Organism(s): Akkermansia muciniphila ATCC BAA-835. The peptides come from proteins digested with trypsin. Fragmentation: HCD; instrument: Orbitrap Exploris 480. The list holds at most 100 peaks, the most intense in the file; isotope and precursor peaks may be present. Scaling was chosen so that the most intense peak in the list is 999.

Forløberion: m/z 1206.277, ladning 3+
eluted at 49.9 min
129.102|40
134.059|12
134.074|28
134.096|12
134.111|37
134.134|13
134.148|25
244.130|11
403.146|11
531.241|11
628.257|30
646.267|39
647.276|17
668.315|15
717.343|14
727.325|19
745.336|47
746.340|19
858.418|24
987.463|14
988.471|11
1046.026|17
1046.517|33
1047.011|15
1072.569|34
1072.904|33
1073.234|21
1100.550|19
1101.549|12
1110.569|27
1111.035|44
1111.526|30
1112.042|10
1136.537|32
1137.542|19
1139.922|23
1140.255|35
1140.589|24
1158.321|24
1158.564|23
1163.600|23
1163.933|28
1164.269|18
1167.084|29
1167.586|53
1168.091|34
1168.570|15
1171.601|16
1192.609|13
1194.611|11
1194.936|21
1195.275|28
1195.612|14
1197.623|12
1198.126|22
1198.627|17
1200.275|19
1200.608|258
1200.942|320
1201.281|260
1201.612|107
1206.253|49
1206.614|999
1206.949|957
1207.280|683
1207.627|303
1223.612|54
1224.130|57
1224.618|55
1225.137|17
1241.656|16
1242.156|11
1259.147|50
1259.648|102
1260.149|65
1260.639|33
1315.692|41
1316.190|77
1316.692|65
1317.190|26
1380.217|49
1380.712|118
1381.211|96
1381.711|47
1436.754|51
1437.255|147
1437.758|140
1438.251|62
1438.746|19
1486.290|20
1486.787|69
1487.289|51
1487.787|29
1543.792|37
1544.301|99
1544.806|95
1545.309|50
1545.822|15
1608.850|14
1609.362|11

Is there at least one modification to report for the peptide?
No.

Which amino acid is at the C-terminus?
Residue: arginine (R).

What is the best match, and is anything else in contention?
EASDKDVLELALIENLQRENLSPLEEAAGYMR
Probability correct: 99%
Not ruled out: -

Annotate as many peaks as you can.
244.130 → internal-DK
403.146 → b4
531.241 → b5
628.257 → b6-H2O
646.267 → b6
647.276 → b6 13C
668.315 → y6
717.343 → y13-NH3^2
727.325 → b7-H2O
745.336 → b7
746.340 → b7 13C
858.418 → b8
987.463 → b9
988.471 → b9 13C
1046.026 → y18^2
1100.550 → b10
1101.549 → b10 13C
1110.569 → y29^3
1136.537 → y10
1137.542 → y10 13C
1158.564 → y20-NH3^2
1167.084 → y20^2
1167.586 → y20^2 13C
1168.091 → y20^2 13C2
1171.601 → b11
1197.623 → b21^2
1198.126 → b21^2 13C
1198.627 → b21^2 13C2
1200.275 → precursor-H2O^3
1200.608 → precursor-NH3^3
1200.942 → precursor-NH3^3 13C
1201.281 → precursor-NH3^3 13C2
1201.612 → precursor-NH3^3 13C3
1223.612 → y21^2
1259.147 → y22^2
1259.648 → y22^2 13C
1260.149 → y22^2 13C2
1315.692 → y23^2
1316.190 → y23^2 13C
1316.692 → y23^2 13C2
1317.190 → y23^2 13C3
1380.217 → y24^2
1380.712 → b13-NH3
1381.711 → b13-NH3 13C
1436.754 → y25^2
1437.255 → y25^2 13C
1437.758 → y25^2 13C2
1438.251 → y25^2 13C3
1486.290 → y26^2
1486.787 → y26^2 13C
1487.289 → y26^2 13C2
1487.787 → y26^2 13C3
1543.792 → y27^2
1544.301 → y27^2 13C
1544.806 → y27^2 13C2
1545.309 → y27^2 13C3